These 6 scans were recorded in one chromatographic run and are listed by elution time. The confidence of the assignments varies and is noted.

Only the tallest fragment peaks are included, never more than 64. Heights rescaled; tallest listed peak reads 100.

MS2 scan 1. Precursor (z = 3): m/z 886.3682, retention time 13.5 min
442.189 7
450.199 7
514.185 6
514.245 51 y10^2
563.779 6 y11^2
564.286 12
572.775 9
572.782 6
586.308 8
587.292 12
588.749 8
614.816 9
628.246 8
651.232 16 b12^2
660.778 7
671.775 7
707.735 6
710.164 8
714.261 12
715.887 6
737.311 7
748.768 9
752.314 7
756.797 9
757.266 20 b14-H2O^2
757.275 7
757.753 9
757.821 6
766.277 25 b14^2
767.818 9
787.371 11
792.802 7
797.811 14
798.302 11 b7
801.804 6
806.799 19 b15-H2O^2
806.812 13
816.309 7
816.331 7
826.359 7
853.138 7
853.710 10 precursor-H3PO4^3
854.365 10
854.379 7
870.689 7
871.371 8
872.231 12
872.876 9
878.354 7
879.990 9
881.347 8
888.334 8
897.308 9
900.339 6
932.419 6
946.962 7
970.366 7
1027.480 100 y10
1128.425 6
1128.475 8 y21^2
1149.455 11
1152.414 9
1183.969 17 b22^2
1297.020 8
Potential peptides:
* GNTES[+79.9663]KTDGDDTETVPSEQSHASGK [65%]
* GNTESKT[+79.9663]DGDDTETVPSEQSHASGK [10%]
* GNT[+79.9663]ESKTDGDDTETVPSEQSHASGK [10%]
* anything else [15%]
The doubt is over which residue is modified.

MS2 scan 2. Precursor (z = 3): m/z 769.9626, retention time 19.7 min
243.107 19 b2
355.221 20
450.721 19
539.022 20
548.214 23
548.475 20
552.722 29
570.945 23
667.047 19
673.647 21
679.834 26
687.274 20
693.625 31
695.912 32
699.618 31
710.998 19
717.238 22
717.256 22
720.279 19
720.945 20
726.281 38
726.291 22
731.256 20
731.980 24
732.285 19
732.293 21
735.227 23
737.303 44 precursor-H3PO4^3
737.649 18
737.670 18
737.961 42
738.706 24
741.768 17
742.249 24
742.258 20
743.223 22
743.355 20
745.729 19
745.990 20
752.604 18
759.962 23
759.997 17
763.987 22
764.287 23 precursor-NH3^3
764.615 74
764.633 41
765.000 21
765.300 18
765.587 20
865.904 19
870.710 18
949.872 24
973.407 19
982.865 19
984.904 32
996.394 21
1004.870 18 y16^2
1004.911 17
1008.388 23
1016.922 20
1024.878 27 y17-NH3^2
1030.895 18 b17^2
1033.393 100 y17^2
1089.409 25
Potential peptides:
* NQGGY[+79.9663]DRYSGGNYRDNYDN [15%]
* NQGGYDRYSGGNY[+79.9663]RDNYDN [15%]
* NQGGYDRYSGGNYRDNY[+79.9663]DN [10%]
* NQGGYDRY[+79.9663]SGGNYRDNYDN [10%]
* anything else [50%]
The doubt is over which residue is modified.

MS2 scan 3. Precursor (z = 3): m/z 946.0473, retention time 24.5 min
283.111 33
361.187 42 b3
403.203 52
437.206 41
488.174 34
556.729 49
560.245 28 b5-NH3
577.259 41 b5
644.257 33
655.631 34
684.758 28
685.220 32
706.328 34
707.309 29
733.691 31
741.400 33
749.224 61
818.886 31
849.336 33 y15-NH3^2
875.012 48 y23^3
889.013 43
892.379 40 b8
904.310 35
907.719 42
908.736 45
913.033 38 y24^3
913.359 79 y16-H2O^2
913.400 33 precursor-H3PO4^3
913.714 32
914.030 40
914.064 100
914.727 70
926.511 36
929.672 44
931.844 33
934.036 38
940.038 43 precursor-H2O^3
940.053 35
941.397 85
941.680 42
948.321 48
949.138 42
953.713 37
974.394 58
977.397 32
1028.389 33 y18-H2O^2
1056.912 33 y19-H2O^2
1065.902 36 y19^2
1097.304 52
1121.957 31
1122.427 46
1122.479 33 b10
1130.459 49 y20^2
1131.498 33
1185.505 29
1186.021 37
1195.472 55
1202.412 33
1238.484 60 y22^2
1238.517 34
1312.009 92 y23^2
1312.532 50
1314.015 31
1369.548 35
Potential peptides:
* VNFSEEGETEEDDQDS[+79.9663]SHSSVTTVK [25%]
* VNFSEEGETEEDDQDSS[+79.9663]HSSVTTVK [25%]
* VNFSEEGETEEDDQDSSHS[+79.9663]SVTTVK [15%]
* VNFSEEGETEEDDQDSSHSS[+79.9663]VTTVK [15%]
* anything else [20%]
The doubt is over which residue is modified.

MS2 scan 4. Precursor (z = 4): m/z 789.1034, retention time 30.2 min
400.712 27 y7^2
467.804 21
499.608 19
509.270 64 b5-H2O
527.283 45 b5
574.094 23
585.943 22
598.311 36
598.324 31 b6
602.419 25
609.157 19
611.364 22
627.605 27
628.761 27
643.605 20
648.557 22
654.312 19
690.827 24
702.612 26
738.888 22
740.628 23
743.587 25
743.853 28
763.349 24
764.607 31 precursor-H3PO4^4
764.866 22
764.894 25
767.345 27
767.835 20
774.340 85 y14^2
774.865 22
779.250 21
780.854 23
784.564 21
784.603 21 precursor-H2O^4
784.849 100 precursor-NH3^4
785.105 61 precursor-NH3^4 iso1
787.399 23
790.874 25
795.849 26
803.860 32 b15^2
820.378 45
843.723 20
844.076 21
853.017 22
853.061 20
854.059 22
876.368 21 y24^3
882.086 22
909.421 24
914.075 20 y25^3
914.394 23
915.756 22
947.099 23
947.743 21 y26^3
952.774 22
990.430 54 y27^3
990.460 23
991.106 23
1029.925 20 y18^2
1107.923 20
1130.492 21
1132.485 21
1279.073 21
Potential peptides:
* SPQTLAPVGEDAMKT[+79.9663]PS[+79.9663]PAAEDAREPEAK [85%]
* anything else [15%]
Molecular formula: C126H207N35O53P2S; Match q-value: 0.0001; Residues whose order the peaks leave open: S1-P2, P7-D11, A12-T15, P16-D22, A23-K29

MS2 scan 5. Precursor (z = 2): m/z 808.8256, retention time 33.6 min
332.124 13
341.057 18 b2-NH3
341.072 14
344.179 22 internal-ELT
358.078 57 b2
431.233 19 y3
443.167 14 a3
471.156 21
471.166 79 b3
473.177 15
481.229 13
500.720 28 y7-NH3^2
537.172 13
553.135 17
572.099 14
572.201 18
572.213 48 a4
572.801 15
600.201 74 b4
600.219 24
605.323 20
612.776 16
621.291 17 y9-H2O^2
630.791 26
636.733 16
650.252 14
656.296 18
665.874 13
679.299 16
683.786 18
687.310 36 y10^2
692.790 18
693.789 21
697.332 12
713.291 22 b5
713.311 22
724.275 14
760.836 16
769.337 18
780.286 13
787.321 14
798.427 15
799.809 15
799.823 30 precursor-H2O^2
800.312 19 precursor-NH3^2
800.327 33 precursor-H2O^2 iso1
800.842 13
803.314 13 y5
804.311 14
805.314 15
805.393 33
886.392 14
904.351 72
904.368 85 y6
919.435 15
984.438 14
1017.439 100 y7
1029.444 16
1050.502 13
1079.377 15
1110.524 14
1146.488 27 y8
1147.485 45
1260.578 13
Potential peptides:
* Y[+79.9663]NLELTY[+79.9663]EHFK [99%]
Molecular formula: C69H99N15O26P2; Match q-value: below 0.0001; Residues whose order the peaks leave open: Y7-E8, H9-K11

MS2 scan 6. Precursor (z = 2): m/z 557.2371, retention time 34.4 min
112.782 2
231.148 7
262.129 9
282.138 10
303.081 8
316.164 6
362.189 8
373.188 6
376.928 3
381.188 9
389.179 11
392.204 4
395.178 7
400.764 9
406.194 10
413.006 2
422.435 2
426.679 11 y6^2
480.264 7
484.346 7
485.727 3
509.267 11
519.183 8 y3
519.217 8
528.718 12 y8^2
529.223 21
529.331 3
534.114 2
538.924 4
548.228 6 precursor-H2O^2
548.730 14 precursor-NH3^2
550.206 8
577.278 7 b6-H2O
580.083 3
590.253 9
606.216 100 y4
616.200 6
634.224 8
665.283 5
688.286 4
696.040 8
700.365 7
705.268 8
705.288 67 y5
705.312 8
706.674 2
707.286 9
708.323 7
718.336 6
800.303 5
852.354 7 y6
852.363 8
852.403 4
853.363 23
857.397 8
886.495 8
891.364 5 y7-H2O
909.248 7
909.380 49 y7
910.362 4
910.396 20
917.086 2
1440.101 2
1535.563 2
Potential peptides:
* GFGFVSY[+79.9663]EK [99%]
Molecular formula: C50H69N10O17P; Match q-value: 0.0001; Residues whose order the peaks leave open: Y7-K9

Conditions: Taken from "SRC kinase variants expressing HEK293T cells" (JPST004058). Sample organism: Homo sapiens. Conditions of this sample: strain: HEK293T; material: cell lysate; extract: TiO2 phosphopeptide enrichment. Peptides were generated by digestion with trypsin.